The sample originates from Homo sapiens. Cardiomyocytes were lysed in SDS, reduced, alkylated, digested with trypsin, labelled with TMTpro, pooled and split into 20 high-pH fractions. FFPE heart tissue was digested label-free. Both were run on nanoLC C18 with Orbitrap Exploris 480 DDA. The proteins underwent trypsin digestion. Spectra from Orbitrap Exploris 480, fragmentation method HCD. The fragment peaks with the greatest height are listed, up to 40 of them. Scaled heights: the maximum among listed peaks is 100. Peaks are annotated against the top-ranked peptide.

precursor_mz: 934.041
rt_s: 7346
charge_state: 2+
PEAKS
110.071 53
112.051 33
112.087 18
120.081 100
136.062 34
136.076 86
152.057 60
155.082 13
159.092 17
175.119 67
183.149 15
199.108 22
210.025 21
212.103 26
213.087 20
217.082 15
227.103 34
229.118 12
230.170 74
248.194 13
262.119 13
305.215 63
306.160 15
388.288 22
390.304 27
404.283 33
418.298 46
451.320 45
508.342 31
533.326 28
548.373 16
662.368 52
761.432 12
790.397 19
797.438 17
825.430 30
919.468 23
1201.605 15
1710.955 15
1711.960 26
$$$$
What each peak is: {"y1+": 175.119, "y6+": 761.432, "b1+": 418.298, "a1+": 390.304, "immonium R-NH3": 112.087, "immonium F": 120.081, "intact tag": 305.215}
Proposed peptide: [TMTpro]-IVTGFNGIPFTIQR
How sure: 60%
Precursor neutral mass: 1866.067 Da